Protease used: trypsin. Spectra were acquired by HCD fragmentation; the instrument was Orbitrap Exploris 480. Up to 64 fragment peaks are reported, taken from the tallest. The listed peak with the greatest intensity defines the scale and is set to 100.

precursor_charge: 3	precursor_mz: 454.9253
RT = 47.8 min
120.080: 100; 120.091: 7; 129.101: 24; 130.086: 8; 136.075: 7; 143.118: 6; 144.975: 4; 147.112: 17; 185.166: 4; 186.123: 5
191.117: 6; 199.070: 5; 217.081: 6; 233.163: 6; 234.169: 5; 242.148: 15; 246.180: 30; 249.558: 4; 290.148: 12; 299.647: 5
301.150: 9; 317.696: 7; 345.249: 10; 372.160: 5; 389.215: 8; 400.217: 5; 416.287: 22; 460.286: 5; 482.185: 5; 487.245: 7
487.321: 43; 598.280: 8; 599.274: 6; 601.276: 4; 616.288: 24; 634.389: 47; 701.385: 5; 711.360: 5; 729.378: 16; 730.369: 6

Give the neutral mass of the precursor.
1361.754 Da, obtained as 3 × (m/z − 1.00728).

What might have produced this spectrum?
1. GKDVSELFAAVVK (99%)

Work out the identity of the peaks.
immonium F	120.080
y6	634.389
y5	487.321
y2	246.180
y1-H2O	129.101
b6	616.288
y4	416.287
y1	147.112
b7	729.378
AAV internal	242.148
FAA internal	290.148
y3	345.249
b3	301.150
FAAV internal	389.215
y1-NH3	130.086
b6-H2O	598.280
b5	487.245
y6++	317.696
SE internal	217.081
b6-NH3	599.274
SE-H2O internal	199.070
b7-H2O	711.360
b4	400.217
b6-H2O++	299.647
b2	186.123

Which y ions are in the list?
y1, y2, y3, y4, y5 and y6.

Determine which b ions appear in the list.
b2, b3, b4, b5, b6 and b7.